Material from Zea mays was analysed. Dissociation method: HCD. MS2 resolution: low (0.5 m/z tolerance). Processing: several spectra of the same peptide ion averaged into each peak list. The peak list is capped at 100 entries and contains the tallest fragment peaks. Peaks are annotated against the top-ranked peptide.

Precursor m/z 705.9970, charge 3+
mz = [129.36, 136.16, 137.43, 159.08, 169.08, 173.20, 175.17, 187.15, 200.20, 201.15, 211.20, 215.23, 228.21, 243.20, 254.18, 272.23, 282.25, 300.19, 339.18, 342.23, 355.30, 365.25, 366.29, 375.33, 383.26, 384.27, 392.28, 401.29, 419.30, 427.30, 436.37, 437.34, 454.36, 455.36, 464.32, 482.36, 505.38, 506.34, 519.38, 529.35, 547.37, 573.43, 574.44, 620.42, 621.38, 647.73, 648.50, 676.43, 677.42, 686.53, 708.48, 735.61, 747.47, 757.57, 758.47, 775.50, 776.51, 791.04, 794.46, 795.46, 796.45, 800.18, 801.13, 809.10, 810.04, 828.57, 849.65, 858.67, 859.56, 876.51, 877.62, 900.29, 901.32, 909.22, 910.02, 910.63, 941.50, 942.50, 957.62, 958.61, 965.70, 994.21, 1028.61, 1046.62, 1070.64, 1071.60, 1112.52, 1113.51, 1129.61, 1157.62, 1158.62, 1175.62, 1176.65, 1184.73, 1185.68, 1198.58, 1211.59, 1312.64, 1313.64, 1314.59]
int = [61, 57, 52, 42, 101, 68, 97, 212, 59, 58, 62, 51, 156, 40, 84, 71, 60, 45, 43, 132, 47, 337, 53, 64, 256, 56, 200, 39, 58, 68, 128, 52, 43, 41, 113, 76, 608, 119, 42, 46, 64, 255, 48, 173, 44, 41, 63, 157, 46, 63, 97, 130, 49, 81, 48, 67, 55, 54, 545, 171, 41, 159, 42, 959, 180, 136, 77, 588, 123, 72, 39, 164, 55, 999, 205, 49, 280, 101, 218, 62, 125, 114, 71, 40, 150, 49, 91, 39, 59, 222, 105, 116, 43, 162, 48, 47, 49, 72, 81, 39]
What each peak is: 169.08 b2-H2O; 175.17 y1; 187.15 b2; 272.23 a3; 282.25 b3-H2O; 300.19 b3; 383.26 b4-H2O; 384.27 b4-H2O iso1; 392.28 y3; 401.29 b4; 482.36 b5-H2O; 505.38 y4; 506.34 y4 iso1; 620.42 y5; 621.38 y5 iso1; 735.61 y12^2; 775.50 a7; 794.46 y7; 795.46 y7 iso1; 800.18 y13-H2O^2; 809.10 y13^2; 858.67 y14^2; 909.22 y15^2; 941.50 y8; 942.50 y8 iso1; 965.70 y16^2; 994.21 y17^2; 1028.61 b9-H2O; 1046.62 b9; 1070.64 y9; 1071.60 y9 iso1; 1157.62 b10-H2O; 1158.62 b10-H2O iso1; 1175.62 b10; 1176.65 b10 iso1; 1198.58 y10; 1313.64 y11; 1314.59 y11 iso1
Top hit: EGLTVFRDQEFSSDLGC(cam)R
How sure: 99%
Other possibilities: none found
Mods: carbamidomethylation on C17; Chemical formula: C89H138N26O32S; Calculated mass: 2114.9691 Da